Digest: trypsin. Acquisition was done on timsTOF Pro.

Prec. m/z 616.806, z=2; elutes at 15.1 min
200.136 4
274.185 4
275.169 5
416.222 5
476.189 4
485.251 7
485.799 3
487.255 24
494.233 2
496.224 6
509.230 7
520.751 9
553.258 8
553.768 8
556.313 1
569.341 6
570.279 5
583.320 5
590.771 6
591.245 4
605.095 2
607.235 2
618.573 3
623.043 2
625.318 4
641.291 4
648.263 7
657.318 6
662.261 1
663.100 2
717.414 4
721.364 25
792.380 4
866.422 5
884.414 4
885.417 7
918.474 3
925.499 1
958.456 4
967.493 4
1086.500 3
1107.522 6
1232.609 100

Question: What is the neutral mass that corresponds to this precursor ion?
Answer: That works out to 1231.597 Da: (m/z − 1.00728) × 2.

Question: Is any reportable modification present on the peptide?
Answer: None.

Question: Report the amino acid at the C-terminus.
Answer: Lysine, written K.

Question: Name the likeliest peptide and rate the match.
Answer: KGYYPHPDGAK
Certainty: 99%
Other possibilities: n/a

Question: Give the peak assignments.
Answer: 275.169 is y3; 487.255 is y5; 494.233 is b4-H2O; 721.364 is y7; 866.422 is y8-H2O; 884.414 is y8; 958.456 is b8; 1086.500 is b10; 1232.609 is parent

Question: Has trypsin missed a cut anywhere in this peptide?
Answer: 1 skipped, after K1.

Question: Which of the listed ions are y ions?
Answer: y3, y5, y7 and y8.

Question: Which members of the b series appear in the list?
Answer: b8 and b10.